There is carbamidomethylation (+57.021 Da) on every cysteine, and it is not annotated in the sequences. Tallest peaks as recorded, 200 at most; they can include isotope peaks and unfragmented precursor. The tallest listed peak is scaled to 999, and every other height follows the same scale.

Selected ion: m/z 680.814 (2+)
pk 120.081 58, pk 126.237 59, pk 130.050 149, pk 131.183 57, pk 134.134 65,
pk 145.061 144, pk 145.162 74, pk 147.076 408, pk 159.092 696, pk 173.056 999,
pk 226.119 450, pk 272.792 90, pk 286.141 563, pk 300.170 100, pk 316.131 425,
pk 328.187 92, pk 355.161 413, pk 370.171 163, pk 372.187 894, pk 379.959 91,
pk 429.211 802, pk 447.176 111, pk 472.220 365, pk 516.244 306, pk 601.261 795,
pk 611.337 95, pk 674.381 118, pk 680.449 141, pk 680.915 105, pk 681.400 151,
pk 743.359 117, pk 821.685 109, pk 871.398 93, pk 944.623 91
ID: [Carbamyl]-EIWEMISGPQQ [probable, 90%]
Molecular formula: C59H89N15O20S | Calculated monoisotopic mass: 1359.6129 Da | Bonds covered: 8 of 10 | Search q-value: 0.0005 | Neutral mass: 1359.613 Da | Stretches of unproven order: M5-I6, P9-Q10
Identified fragments: y1-NH3 (130.050), a1 (145.061), y1 (147.076), immonium W (159.092), b1 (173.056), internal PQ (226.119), b2 (286.141), internal IW (300.170), internal WE (316.131), y3-NH3 (355.161), internal SGPQ (370.171), y3 (372.187), y4 (429.211), b3 (472.220), y5 (516.244), b4 (601.261), y8-H2O (871.398)

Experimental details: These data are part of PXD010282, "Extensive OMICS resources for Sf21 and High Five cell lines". The study covers Spodoptera frugiperda and Trichoplusia ni. The proteins were cleaved with trypsin. Fragments with a clear isotope pattern were recalculated as singly charged ions.